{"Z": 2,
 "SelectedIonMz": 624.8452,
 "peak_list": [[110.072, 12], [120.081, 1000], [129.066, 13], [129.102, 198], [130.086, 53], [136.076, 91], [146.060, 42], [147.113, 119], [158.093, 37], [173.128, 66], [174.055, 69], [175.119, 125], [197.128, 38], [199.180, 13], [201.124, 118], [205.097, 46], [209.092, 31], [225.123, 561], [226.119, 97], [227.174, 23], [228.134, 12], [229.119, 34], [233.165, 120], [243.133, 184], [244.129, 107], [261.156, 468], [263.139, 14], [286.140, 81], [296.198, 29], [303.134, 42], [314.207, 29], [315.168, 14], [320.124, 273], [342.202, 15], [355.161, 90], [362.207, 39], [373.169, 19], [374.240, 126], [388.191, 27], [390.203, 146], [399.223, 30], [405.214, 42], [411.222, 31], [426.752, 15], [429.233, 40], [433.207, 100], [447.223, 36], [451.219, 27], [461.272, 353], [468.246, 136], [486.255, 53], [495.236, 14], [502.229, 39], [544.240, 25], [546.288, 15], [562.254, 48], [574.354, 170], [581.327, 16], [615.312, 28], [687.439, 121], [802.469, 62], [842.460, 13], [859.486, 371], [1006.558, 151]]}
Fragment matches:
147.113: y1 +K
261.156: y2 +N
374.240: y3 +I
461.272: y4 +S
574.354: y5 +L
687.439: y6 +I
802.469: y7 +D
859.486: y8 +G
1006.558: y9 +F
243.133: b2 +[Acetyl]-SL
390.203: b3 +F
447.223: b4 +G
562.254: b5 +D
129.102: y1-H2O
130.086: y1-NH3
244.129: y2-NH3
842.460: y8-NH3
225.123: b2-H2O
544.240: b5-H2O
362.207: a3
173.128: int LS-CO
199.180: int IL-CO
201.124: int LS
205.097: int FG
227.174: int IL
228.134: int IN
229.119: int DI
286.140: int GDI
296.198: int ILS-H2O
314.207: int ILS
315.168: int SIN
320.124: int FGD
342.202: int DIL
399.223: int GDIL
429.233: int DILS
433.207: int LFGD
120.081: immonium F
Interpretation: [Acetyl]-SLFGDILSINK, probability 99%
Modified residues: acetylation on the N-terminus; Molecular formula: C57H93N13O18; Theoretical neutral mass: 1247.6762 Da; Error: -0.2 ppm; Share of listed intensity explained: 80%; Bonds covered: 9 of 10; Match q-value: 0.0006; Source protein: Mitochondrial import inner membrane translocase subunit Tim23 (LOC118277530, A0A2H1WWZ9); Species: Spodoptera frugiperda; Precursor neutral mass: 1247.676 Da

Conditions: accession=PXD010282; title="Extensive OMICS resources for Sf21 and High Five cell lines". Organisms in this study: Spodoptera frugiperda and Trichoplusia ni. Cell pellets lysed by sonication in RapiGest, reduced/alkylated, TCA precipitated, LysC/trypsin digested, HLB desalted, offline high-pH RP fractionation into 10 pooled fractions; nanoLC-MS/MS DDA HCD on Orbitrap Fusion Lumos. Digested with trypsin. Peaks come from MaxQuant's processed lists, in which most multiply charged fragments are given as 1+.